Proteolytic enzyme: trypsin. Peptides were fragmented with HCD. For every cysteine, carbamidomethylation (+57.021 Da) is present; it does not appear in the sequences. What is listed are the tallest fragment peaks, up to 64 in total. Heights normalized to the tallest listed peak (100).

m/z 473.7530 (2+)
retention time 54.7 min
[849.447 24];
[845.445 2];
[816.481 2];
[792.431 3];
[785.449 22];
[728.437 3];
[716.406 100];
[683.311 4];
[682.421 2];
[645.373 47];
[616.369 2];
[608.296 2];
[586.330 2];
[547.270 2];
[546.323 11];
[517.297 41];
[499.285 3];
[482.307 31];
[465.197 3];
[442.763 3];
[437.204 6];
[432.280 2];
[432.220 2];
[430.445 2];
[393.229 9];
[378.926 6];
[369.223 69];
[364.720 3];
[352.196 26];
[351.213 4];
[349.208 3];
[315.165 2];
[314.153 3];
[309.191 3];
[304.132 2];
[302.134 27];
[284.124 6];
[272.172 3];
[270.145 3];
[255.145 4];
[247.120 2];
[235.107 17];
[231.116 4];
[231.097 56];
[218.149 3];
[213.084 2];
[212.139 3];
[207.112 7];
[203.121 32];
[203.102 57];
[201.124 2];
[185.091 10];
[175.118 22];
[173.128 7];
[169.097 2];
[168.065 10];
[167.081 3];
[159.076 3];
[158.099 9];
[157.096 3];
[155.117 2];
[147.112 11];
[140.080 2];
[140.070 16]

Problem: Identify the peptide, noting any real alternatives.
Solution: TEAYIPPR - 0.99

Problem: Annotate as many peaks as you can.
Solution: {"y1+": 175.118, "a2+": 203.102, "int AY-CO": 207.112, "b2-H2O+": 213.084, "b2+": 231.097, "int AY": 235.107, "y2-NH3+": 255.145, "y2+": 272.172, "b3-H2O+": 284.124, "b3+": 302.134, "y3-H2O+": 351.213, "y3-NH3+": 352.196, "y3+": 369.223, "a4+": 437.204, "b4+": 465.197, "y4+": 482.307, "y5+": 645.373, "y6+": 716.406, "y7+": 845.445}

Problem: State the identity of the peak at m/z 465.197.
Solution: The identity of the m/z 465.197 peak is b4+: the first 4 residues (TEAY), charge 1+.

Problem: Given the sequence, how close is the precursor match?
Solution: -0.6 ppm, based on a calculated m/z of 473.7533.

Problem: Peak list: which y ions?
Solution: y1, y2, y3, y4, y5, y6 and y7.

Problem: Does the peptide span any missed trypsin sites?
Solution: The peptide contains none.